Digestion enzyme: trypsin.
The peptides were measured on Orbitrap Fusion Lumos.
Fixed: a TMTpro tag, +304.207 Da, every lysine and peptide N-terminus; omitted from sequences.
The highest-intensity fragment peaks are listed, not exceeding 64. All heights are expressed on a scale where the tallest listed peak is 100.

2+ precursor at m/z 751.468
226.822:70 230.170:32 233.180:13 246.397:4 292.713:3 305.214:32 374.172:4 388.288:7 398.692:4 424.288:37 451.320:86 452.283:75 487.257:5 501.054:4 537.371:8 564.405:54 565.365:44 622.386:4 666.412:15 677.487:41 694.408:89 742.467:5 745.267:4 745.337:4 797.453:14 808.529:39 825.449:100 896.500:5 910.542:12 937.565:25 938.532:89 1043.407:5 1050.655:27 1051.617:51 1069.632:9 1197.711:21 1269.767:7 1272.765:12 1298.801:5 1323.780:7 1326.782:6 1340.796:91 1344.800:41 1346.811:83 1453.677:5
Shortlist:
- FLEMLLK	99%
Modifications: only the fixed ones
Cleavages seen: 6 of 6
Neutral mass: 1500.921 Da
Order not fixed by the main ion series: none
Annotation:
226.822 70 ?
230.170 32 ?
233.180 13 ?
246.397 4 ?
292.713 3 ?
305.214 32 whole tag
374.172 4 int(LEM)
388.288 7 ?
398.692 4 ?
424.288 37 a1
451.320 86 y1
452.283 75 b1
487.257 5 int(LEML)
501.054 4 ?
537.371 8 a2
564.405 54 y2
565.365 44 b2
622.386 4 ?
666.412 15 a3
677.487 41 y3
694.408 89 b3
742.467 5 precursor-18^2+
745.267 4 ?
745.337 4 ?
797.453 14 a4
808.529 39 y4
825.449 100 b4
896.500 5 ?
910.542 12 a5
937.565 25 y5
938.532 89 b5
1043.407 5 ?
1050.655 27 y6
1051.617 51 b6
1069.632 9 ?
1197.711 21 ?
1269.767 7 ?
1272.765 12 ?
1298.801 5 ?
1323.780 7 ?
1326.782 6 ?
1340.796 91 ?
1344.800 41 ?
1346.811 83 ?
1453.677 5 ?